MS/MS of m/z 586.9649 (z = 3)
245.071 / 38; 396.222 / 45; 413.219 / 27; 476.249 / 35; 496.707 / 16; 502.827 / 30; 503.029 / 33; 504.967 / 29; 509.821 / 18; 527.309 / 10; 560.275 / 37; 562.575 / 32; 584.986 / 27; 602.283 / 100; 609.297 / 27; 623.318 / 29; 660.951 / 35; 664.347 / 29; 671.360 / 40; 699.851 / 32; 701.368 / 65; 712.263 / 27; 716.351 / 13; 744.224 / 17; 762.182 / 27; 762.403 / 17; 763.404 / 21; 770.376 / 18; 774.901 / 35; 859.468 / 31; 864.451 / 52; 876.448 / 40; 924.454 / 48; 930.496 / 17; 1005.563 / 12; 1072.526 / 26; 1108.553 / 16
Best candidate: DELPFPAINVNDSVTK
Estimated confidence: highly likely
Close rivals: none found
Modified residues: none
Molecular formula: C78H123N19O27
Monoisotopic mass: 1757.8836 Da
Precursor mass error: -6.1 ppm
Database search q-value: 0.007
Order not fixed by the main ion series: D1-L3, P4-F5, P6-A7, V10-K16
Ion assignments: internal-PFPA (413.219); b5 (602.283); y13++ (701.368); y7 (762.403); b7 (770.376); y8 (876.448)

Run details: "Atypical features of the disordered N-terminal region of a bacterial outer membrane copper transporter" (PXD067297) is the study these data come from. The origin of the sample is Caulobacter vibrioides NA1000. Proteins were proteolysed with trypsin. Tandem mass spectra were obtained on timsTOF Pro.